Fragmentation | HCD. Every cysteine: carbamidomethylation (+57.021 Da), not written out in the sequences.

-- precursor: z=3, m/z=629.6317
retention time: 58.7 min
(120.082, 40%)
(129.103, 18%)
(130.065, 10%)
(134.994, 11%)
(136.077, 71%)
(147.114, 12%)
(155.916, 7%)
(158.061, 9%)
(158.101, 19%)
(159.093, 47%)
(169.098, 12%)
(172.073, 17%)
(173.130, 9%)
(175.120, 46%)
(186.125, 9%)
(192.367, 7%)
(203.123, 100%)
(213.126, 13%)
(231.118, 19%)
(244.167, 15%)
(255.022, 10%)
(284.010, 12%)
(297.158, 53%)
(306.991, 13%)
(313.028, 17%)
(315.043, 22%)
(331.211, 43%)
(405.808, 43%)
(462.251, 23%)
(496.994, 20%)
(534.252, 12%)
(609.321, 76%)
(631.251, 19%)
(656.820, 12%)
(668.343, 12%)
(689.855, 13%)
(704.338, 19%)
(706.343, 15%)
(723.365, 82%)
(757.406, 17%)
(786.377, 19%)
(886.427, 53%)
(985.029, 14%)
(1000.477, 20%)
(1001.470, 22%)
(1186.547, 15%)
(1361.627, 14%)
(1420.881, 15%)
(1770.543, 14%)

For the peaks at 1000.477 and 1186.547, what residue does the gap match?
Taking the difference yields 186.070, in agreement with tryptophan (W), residue mass 186.079.

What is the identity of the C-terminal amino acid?
Arginine [R].

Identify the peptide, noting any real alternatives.
MVPAQSSWNYNFMGVR
Conf.: almost certain, 99%

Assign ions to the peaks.
203.123	a2
723.365	y6
609.321	y5
136.077	imm. Y
297.158	internal-PAQ
886.427	y7
159.093	imm. W
175.120	y1
331.211	y3
120.082	imm. F
462.251	y4
1000.477	y8
231.118	b2
706.343	y6-NH3
1186.547	y9
169.098	internal-PA

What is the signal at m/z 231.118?
The m/z 231.118 peak is b2, meaning the first 2 residues (MV), charge 1+.

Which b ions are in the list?
b2.